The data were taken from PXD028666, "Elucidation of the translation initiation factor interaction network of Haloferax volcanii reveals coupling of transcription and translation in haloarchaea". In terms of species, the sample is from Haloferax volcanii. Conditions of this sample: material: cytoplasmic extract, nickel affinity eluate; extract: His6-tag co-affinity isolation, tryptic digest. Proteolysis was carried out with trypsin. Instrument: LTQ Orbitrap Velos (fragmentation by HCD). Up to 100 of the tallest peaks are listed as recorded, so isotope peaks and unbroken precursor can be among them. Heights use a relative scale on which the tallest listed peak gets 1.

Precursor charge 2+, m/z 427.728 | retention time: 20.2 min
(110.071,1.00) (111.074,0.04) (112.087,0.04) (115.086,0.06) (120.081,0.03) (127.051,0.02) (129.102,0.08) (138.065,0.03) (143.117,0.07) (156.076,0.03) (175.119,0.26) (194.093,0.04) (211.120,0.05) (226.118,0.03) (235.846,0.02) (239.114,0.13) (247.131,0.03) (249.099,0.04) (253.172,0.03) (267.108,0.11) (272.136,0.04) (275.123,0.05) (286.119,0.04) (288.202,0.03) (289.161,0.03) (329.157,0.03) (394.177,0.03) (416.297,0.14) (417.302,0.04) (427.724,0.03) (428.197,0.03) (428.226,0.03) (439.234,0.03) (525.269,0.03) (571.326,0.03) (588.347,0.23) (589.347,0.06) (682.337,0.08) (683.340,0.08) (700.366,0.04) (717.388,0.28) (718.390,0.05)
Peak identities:
- immonium H, 110.071
- y6, 717.388
- y1, 175.119
- y5, 588.347
- y3, 416.297
- a2, 239.114
- b2, 267.108
- y5+i, 589.347
- y6+i, 718.390
- b5-H2O^2, 275.123
- immonium R-NH3, 112.087
- immonium H+i, 111.074
- b2-H2O, 249.099
- y6-NH3, 700.366
- y3+i, 417.302
- precursor^2, 427.724
- precursor^2+i, 428.226
- y2, 288.202
Candidate sequences:
* HEGDKIR, almost certain, 98%
Mods: none | Chemical formula: C35H59N13O12 | Share of listed intensity explained: 72% | Bond coverage: 5 of 6 | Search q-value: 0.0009 | Neutral mass: 853.441 Da | Order taken from the database: G3-D4